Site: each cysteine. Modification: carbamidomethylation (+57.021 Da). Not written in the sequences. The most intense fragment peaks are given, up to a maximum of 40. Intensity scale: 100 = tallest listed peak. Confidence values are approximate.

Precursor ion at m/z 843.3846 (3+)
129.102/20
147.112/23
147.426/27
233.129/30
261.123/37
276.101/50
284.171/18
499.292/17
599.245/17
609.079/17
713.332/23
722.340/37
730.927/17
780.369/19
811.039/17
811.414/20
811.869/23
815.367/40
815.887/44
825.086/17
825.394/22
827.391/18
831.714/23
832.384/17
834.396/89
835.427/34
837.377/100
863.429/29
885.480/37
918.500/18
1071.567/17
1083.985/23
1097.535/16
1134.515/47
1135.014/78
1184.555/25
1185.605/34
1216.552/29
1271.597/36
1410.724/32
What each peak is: y1 +K (147.112) | y2 +H (284.171) | y8 (885.480) | y9 +W (1071.567) | y10 +N (1185.605) | y18^2+ (1083.985) | y19^2+ +T (1134.515) | b2 +PY (261.123) | y1-H2O (129.102) | a2 (233.129) | prec-H2O^3+ (837.377) | y19^2+ iso1 (1135.014)
Hits:
1. PYTCEECGKAFNWSSTLNVHK - 90%
Elemental formula: C110H162N30O35S2
Calculated mass: 2527.1260 Da
Error: +2.3 ppm
Precursor neutral mass: 2527.132 Da

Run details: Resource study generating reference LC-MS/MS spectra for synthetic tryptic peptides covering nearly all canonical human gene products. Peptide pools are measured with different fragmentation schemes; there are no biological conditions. Conditions of this sample: run type: standard. Method used for fragmentation: HCD. The peptides are synthetic standards.